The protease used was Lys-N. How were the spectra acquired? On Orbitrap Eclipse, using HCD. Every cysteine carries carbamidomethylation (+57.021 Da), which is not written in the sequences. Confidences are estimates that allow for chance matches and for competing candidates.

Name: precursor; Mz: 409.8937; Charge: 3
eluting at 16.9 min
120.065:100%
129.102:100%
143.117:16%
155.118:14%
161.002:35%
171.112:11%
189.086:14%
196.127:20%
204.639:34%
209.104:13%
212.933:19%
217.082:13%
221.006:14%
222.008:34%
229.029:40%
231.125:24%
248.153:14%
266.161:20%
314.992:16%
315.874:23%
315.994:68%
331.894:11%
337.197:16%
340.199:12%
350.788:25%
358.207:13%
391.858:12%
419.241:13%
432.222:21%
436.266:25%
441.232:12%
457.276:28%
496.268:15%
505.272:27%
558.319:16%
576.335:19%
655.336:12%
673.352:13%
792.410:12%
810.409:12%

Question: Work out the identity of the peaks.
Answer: y1 +T at 120.065 | y6 at 576.335 | y8 +SE at 792.410 | b2 +KH at 266.161 | b3 +A at 337.197 | b4 +V at 436.266 | b8 at 810.409 | b10++ +KA at 505.272 | y6-H2O at 558.319 | b2-H2O at 248.153 | b4-NH3 at 419.241 | b10-H2O++ at 496.268 | internal GTKA at 358.207

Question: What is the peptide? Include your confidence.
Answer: KHAVSEGTKAVT (0.99)

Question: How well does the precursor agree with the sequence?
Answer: The computed m/z is 409.8946; the error is therefore -2.1 ppm.

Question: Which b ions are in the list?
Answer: b2, b3, b4, b8 and b10.

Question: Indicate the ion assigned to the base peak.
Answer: Ion y1 is the peak at m/z 120.065: the last residue (T), charge 1+.

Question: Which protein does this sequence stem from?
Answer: Histone H2B type 3-B (H2BC26, Q8N257), residues 109 to 120; number of other genes with the same peptide: 15.